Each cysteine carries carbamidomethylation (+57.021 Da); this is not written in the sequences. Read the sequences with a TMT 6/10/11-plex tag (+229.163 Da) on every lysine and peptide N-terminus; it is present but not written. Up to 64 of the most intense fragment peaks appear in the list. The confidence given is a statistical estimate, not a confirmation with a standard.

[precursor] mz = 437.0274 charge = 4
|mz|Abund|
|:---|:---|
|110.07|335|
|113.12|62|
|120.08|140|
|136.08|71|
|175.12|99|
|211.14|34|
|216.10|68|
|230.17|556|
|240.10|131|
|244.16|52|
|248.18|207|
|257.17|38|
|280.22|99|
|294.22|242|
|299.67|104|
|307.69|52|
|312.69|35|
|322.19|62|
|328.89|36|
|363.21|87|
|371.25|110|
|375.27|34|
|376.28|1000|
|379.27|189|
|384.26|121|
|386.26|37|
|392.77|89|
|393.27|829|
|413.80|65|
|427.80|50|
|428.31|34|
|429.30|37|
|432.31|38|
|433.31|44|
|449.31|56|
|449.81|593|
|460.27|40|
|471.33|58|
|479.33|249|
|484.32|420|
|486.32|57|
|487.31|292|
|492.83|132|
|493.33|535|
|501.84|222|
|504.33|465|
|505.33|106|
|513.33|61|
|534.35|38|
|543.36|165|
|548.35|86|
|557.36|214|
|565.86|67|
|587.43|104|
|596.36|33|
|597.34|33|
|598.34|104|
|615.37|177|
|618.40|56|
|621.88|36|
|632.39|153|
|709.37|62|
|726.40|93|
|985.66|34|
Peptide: KPTLSQQQK
Assignment confidence: 99%
Could also be: n/a
Modified residues: only the fixed ones | Formula: C69[13C]12H140N17[15N]3O21 | Precursor error: -0.6 ppm | Matched intensity: 60% | Cleavage: one end was not made by the enzyme | Order taken from the database: P2-T3
Identified fragments:
- int. SQ, 216.10
- cleaved tag, 230.17
- y_2-NH3 2+, 244.16
- b_1 2+, 294.22
- y_1, 376.28
- b_3-H2O 2+, 384.26
- b_3 2+, 393.27
- b_4 2+, 449.81
- b_5-H2O 2+, 484.32
- y_2-H2O, 486.32
- y_2-NH3, 487.31
- b_5 2+, 493.33
- y_2, 504.33
- b_6-H2O 2+, 548.35
- b_6 2+, 557.36
- b_1, 587.43
- y_3-NH3, 615.37
- y_3, 632.39

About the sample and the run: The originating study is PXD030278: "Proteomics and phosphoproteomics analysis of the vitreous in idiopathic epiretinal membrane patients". Origin (species): Homo sapiens. Sample conditions: material: vitreous humor. Proteins were proteolysed with trypsin. How were the spectra acquired? On Orbitrap Exploris 480, using HCD.